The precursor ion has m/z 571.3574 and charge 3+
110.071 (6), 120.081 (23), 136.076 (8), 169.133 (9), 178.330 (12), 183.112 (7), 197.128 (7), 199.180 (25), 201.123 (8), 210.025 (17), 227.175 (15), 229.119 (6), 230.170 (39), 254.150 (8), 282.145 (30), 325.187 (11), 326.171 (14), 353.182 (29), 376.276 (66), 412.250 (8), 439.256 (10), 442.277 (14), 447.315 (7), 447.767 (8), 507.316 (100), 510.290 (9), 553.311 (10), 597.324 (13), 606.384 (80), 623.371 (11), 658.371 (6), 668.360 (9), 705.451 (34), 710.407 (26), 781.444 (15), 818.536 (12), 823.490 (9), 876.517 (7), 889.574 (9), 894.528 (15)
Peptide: ILASPVELALVVMK(+229.16) (confident, 99%)
Mods: a TMT 6/10/11-plex tag on K14
Formula: C77[13C]4H143N16[15N]O20S
Matched intensity: 68%
Bond coverage: 8 of 13
From protein: UDP-glucose:glycoprotein glucosyltransferase 1 (UGGT1, Q9NYU2)
Taxon: Homo sapiens
Precursor neutral mass: 1711.050 Da
Fragment matches: {"169.133": "internal-PV-CO", "197.128": "internal-PV", "199.180": "a2", "201.123": "internal-VE-CO", "227.175": "b2", "229.119": "internal-VE", "230.170": "whole tag", "326.171": "internal-PVE", "376.276": "y1", "439.256": "internal-PVEL", "507.316": "y2", "510.290": "internal-PVELA", "606.384": "y3", "623.371": "internal-PVELAL", "705.451": "y4", "710.407": "b7", "818.536": "y5", "823.490": "b8", "876.517": "b9-H2O", "889.574": "y6", "894.528": "b9"}

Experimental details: The sample was prepared from Homo sapiens. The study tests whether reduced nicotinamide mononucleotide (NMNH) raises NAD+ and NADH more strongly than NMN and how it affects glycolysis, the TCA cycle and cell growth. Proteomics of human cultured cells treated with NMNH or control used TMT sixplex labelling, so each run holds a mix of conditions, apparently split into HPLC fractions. Recorded for this sample: material: cultured cells. The protease here was trypsin. Peptides were fragmented with HCD and the spectra were recorded on Orbitrap Fusion Lumos.